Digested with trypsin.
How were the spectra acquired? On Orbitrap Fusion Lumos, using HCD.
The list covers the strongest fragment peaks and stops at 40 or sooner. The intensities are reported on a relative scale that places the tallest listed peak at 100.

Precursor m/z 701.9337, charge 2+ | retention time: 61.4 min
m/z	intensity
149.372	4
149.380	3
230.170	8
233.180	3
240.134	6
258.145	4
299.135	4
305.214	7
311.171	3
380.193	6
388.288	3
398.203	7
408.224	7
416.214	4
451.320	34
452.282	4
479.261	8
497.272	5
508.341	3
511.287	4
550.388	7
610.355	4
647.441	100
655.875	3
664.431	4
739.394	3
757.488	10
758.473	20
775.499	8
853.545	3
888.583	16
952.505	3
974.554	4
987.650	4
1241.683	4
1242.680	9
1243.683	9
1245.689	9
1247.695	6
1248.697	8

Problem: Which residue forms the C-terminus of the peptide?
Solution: Lysine, K.

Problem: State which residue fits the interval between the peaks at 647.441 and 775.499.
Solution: The distance between the peaks is 128.058, which fits the residue mass of glutamine (Q), 128.059.

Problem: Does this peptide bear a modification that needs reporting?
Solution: Yes (a TMTpro tag on K11).

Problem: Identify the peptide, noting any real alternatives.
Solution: VGTASVLQPVK[+304.2071]
Est. probability: 0.99

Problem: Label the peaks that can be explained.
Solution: 451.320 y1, 550.388 y2, 647.441 y3, 775.499 y4, 888.583 y5, 987.650 y6, 258.145 b3, 416.214 b5, 757.488 y4-H2O, 758.473 y4-NH3, 240.134 b3-H2O, 311.171 b4-H2O, 398.203 b5-H2O, 497.272 b6-H2O, 610.355 b7-H2O, 739.394 b8-NH3, 305.214 whole tag